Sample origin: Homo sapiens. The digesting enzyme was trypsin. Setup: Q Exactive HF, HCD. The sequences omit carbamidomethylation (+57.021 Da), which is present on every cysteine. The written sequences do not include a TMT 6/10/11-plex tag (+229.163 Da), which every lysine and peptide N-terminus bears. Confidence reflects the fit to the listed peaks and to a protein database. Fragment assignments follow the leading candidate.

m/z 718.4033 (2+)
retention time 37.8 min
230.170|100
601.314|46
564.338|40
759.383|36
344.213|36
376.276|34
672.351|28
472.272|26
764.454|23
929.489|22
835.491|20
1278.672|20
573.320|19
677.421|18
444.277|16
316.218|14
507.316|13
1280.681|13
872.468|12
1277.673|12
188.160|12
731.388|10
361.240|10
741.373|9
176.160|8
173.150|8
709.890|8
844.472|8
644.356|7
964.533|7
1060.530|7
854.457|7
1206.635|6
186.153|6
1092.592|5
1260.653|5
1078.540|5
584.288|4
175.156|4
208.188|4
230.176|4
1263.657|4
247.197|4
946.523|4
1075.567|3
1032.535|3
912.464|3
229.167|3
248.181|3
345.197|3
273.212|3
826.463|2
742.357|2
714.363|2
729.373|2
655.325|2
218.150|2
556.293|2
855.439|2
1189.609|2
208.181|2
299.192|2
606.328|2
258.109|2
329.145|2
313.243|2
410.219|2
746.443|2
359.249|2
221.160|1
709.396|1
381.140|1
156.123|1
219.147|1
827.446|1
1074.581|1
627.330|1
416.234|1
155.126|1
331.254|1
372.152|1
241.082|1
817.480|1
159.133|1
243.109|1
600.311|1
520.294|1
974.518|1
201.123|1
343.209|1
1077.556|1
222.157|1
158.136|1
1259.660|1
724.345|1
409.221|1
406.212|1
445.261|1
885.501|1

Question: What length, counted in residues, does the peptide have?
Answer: 9 amino acid residues.

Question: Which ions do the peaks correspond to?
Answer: 376.28 (y1 +K), 507.32 (y2 +M), 564.34 (y3 +G), 677.42 (y4 +L), 764.45 (y5 +S), 835.49 (y6 +A), 964.53 (y7 +E), 1092.59 (y8 +Q), 344.21 (b1 +N), 472.27 (b2 +Q), 601.31 (b3 +E), 672.35 (b4 +A), 759.38 (b5 +S), 872.47 (b6 +L), 929.49 (b7 +G), 1060.53 (b8 +M), 359.25 (y1-NH3), 746.44 (y5-H2O), 817.48 (y6-H2O), 946.52 (y7-H2O), 1074.58 (y8-H2O), 1075.57 (y8-NH3), 584.29 (b3-NH3), 655.33 (b4-NH3), 741.37 (b5-H2O), 742.36 (b5-NH3), 854.46 (b6-H2O), 855.44 (b6-NH3), 912.46 (b7-NH3), 316.22 (a1), 444.28 (a2), 573.32 (a3), 644.36 (a4), 731.39 (a5), 844.47 (a6), 1032.54 (a8), 709.40 (p-H2O^2), 709.89 (p-NH3^2), 201.12 (SL internal), 258.11 (QE internal), 329.15 (QEA internal), 230.17 (cleaved tag)

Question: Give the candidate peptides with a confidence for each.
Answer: NQEASLGMK, 0.99

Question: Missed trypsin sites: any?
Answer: None were missed.

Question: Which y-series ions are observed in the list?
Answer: y1, y2, y3, y4, y5, y6, y7 and y8.

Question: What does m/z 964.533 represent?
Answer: What appears at m/z 964.533 is y7, namely the last 7 residues (EASLGMK), charge 1+.

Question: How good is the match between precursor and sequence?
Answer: Error in ppm: +1.0 (calculated m/z 718.4026).